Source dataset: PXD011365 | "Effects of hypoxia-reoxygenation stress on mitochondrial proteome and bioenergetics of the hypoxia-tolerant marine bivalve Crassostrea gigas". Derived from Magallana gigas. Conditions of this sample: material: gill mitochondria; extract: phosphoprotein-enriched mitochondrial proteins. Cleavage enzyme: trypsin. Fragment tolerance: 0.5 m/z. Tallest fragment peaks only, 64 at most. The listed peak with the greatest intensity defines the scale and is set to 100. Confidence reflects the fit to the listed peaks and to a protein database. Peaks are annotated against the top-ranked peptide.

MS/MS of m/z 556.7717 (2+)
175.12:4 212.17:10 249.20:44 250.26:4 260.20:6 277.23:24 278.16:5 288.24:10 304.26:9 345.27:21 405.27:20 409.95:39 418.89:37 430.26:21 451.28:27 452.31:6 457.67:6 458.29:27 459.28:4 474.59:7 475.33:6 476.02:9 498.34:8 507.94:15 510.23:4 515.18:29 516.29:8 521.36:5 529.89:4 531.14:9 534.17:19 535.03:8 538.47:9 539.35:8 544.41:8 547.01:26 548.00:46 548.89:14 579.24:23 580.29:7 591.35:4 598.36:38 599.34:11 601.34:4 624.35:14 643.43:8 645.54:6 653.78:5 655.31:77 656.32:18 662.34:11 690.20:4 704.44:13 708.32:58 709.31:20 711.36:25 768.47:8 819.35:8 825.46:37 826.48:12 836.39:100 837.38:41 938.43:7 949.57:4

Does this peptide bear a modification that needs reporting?
No, there is none to report.

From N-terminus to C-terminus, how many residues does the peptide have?
8 residues.

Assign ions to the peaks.
175.12 (y1); 249.20 (a2); 277.23 (b2); 304.26 (y2); 405.27 (b3); 418.89 (y6++); 451.28 (y3); 452.31 (y3 iso1); 475.33 (y7++); 534.17 (b4); 535.03 (b4 iso1); 548.00 (prec-H2O++); 579.24 (y4); 580.29 (y4 iso1); 662.34 (b5); 690.20 (y5-H2O); 708.32 (y5); 709.31 (y5 iso1); 819.35 (y6-NH3); 836.39 (y6); 837.38 (y6 iso1); 938.43 (b7); 949.57 (y7)

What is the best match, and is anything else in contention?
  YLQEQFER	confident, 98%

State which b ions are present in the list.
b2, b3, b4, b5 and b7.

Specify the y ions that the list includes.
y1, y2, y3, y4, y5, y6 and y7.

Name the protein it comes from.
Uncharacterized protein (CGI_10012933, K1S6T2), residues 28 to 35; number of other genes with the same peptide: 3.

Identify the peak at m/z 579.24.
You are looking at y4 at m/z 579.24, which corresponds to the last 4 residues (QFER), charge 1+.